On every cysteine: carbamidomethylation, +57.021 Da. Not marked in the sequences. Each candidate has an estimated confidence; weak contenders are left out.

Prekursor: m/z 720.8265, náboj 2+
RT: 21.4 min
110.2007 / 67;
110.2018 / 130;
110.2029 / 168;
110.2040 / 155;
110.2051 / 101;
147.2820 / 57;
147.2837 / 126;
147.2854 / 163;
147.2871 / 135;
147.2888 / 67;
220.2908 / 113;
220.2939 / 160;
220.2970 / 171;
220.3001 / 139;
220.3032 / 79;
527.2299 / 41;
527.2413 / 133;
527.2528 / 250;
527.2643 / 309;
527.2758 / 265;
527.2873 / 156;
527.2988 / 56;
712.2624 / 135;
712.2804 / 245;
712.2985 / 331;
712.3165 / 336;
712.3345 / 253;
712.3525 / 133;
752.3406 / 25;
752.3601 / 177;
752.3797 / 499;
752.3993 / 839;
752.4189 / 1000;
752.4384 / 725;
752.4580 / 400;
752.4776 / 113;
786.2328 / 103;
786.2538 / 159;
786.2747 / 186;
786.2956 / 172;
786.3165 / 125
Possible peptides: {"SNDDEQPKGSHAR": "90%"}
PTMs: none
Mass error: -0.3 ppm
Intensity explained: 20%
Bond coverage: 3 of 12
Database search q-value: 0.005
From protein: guanosine-3',5'-bis(diphosphate) 3'-diphosphatase (spoT, Q88C81)
Residues the ladder does not order: S1-Q6, G9-R13
Assignments:
* 527.2643 = y5
* 712.3165 = parent-17(2+)
* 752.4189 = y7
* 786.2956 = b7

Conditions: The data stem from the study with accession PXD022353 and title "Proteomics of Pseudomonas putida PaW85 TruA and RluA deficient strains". The sample originates from Pseudomonas putida KT2440. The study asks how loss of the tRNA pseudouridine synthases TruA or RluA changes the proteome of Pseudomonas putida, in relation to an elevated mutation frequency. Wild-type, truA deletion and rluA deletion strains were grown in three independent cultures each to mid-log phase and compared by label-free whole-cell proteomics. Conditions of this sample: strain: PaW85 (KT2440 isogenic); material: whole cells; genotype: rluA deletion; medium: M9 glucose + casamino acids; time: mid-log phase. The peptides come from proteins digested with trypsin. The data come from LTQ Orbitrap XL.